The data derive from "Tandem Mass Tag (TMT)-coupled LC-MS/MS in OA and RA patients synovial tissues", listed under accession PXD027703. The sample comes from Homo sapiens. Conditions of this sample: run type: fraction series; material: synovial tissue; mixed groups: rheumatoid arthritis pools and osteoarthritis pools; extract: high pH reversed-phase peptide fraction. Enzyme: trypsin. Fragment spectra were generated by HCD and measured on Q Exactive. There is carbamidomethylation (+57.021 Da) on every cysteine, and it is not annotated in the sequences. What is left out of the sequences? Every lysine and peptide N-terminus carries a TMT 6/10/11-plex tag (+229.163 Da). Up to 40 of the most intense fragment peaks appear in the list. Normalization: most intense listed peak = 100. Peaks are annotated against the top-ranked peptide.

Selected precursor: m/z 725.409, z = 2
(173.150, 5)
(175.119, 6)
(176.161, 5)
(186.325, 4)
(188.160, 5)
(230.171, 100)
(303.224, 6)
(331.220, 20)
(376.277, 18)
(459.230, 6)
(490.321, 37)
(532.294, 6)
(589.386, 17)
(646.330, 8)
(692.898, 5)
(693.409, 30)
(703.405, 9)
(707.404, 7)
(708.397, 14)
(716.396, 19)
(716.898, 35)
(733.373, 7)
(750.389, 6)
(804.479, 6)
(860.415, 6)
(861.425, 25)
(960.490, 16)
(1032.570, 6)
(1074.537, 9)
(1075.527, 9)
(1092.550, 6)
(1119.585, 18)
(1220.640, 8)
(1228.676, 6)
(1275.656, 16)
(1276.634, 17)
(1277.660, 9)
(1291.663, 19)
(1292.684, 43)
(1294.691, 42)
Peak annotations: y1 (376.277) | y2 (490.321) | y3 (589.386) | y5 (804.479) | y7 (1032.570) | y8 (1119.585) | b1 (331.220) | b3 (532.294) | b4 (646.330) | b5 (733.373) | b6 (861.425) | b7 (960.490) | b8 (1074.537) | a1 (303.224) | precursor-H2O^2 (716.396) | precursor-NH3^2 (716.898) | cleaved tag (230.171)
Rank 1: TSNNSQVNK
ID confidence: 99%
Mods: only the fixed ones
Theoretical neutral mass: 1448.7989 Da
Intensity explained: 56%
Backbone bonds with an ion: 8 of 8
Precursor neutral mass: 1448.803 Da